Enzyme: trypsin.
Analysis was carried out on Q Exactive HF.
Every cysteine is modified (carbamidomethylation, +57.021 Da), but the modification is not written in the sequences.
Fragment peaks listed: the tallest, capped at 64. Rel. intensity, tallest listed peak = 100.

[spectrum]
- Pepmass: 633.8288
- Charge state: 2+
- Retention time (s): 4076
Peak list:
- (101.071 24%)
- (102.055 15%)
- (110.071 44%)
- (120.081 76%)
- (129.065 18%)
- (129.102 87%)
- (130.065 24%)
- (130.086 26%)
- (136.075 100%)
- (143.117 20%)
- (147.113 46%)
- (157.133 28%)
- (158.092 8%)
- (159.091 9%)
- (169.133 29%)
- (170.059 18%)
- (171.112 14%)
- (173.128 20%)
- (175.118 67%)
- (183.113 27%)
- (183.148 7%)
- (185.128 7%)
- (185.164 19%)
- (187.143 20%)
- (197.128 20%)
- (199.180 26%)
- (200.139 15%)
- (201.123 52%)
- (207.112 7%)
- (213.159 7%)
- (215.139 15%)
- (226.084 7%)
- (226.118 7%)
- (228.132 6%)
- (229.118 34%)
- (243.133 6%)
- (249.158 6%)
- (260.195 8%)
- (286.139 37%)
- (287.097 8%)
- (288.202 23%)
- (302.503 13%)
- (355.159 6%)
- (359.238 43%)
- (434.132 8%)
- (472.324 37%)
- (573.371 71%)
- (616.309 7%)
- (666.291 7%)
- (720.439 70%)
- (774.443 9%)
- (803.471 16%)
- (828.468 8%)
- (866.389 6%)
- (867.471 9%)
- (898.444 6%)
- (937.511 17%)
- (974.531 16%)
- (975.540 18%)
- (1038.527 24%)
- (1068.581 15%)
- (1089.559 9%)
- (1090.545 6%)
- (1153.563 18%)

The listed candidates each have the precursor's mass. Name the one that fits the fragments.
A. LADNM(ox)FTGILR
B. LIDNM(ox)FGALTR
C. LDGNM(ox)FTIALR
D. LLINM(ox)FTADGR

The answer is LDGNM(ox)FTIALR, option C. Counting the matched b and y ions gives 4 for A, 2 for B, 11 for C and 2 for D.

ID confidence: 99%
Identified fragments:
- imm(F), 120.081
- y1-NH3, 158.092
- y1, 175.118
- a2, 201.123
- b2, 229.118
- b3, 286.139
- internal DGN, 287.097
- y2, 288.202
- y3, 359.238
- internal DGNM(ox), 434.132
- y4, 472.324
- y5, 573.371
- y6, 720.439
- y7-CH4SO, 803.471
- y7, 867.471
- y9, 1038.527
- y10-CH4SO, 1089.559
- y10, 1153.563